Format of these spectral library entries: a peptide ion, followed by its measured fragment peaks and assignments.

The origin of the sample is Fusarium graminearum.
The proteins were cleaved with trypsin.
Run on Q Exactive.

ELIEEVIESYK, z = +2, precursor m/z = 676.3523
102.056		9 a1
110.072		5
120.081		11
129.066		2
129.103		10 y1-H2O
130.087		5 y1-NH3
136.076		22 imm. Y
147.113		14 y1
170.118		3
173.129		2
178.053		2
185.165		4
197.129		18
199.181		7 int. LI-CO
201.124		5 int. EV-CO
210.028		2
215.139		100 a2
223.108		3
225.124		12 b2-H2O
227.176		3 int. LI
229.119		8 int. EV
243.134		81 b2
249.160		11
259.092		14 int. EE
310.177		10 y2
310.212		7
312.156		5 int. IES-H2O
330.167		4 int. IES
338.208		13 b3-H2O
340.150		6 int. EEV-H2O
342.203		3 int. EVI
356.218		5 b3
358.163		10 int. EEV
372.177		13 int. IEE
379.205		3
397.209		34 y3
398.207		4
425.241		3
450.250		2
453.236		6
467.248		5 b4-H2O
471.245		10 int. IEEV
485.261		3 b4
508.243		11 y4-H2O
526.252		34 y4
540.264		3
584.326		2
596.296		4 b5-H2O
600.286		3
602.271		2
614.299		2 b5
624.327		2
639.337		32 y5
666.819		3
695.362		2 b6-H2O
738.407		27 y6
849.433		6 y7-H2O
867.448		41 y7
884.437		2
948.436		2
978.482		14 y8-H2O
996.492		59 y8
1073.465		7
1109.575		27 y9
Confidence: 0.99